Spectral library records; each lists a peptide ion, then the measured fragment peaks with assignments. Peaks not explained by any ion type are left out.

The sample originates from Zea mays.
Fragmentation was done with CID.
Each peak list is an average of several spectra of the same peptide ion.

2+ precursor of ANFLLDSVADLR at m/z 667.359
1. 288.202   53 (y2+)
2. 305.159   43 (a3+)
3. 333.151   270 (b3+)
4. 334.159   37 (b3+ isotope)
5. 418.233   50 (a4+)
6. 429.203   25 (b4-NH3+)
7. 446.232   173 (b4+)
8. 474.260   156 (y4+)
9. 489.263   31 (int. FLLD)
10. 531.319   62 (a5+)
11. 542.284   31 (b5-NH3+)
12. 559.317   51 (b5+)
13. 573.325   119 (y5+)
14. 574.812   33 (y10++)
15. 658.347   47 (p-H2O++)
16. 660.361   259 (y6+)
17. 661.355   73 (y6+ isotope)
18. 775.383   772 (y7+)
19. 870.458   52 (y8-H2O+)
20. 888.466   1000 (y8+)
21. 1001.548   310 (y9+)
22. 1148.611   100 (y10+)
Est. probability: 0.99

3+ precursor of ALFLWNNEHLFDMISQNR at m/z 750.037
1. 332.190   307 (b3+)
2. 445.278   196 (b4+)
3. 504.248   300 (y4+)
4. 617.333   152 (y5+)
5. 639.636   180 (y15+++)
6. 688.651   120 (y16+++)
7. 748.368   220 (y6+)
8. 752.345   89 (y12++)
9. 752.850   94 (y12++ isotope)
10. 809.363   512 (y13++)
11. 863.396   205 (y7+)
12. 893.886   147 (y14-NH3++)
13. 902.404   1000 (y14++)
14. 958.946   723 (y15++)
15. 1010.460   317 (y8+)
16. 1032.479   682 (y16++)
17. 1123.539   123 (y9+)
Est. probability: 0.99

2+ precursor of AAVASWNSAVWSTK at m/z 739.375
1. 242.146   354 (b3+)
2. 521.266   659 (y4+)
3. 568.278   401 (b6-H2O+)
4. 586.289   374 (b6+)
5. 610.289   361 (y11-NH3++)
6. 620.326   547 (y5+)
7. 683.318   324 (b7-NH3+)
8. 691.372   579 (y6+)
9. 730.851   353 (p-NH3++)
10. 731.357   430 (p-NH3++ isotope)
11. 778.406   970 (y7+)
12. 787.350   641 (b8+)
13. 892.437   1000 (y8+)
14. 893.428   572 (y8+ isotope)
15. 1078.536   973 (y9+)
16. 1165.542   883 (y10+)
17. 1236.580   701 (y11+)
Est. probability: 0.99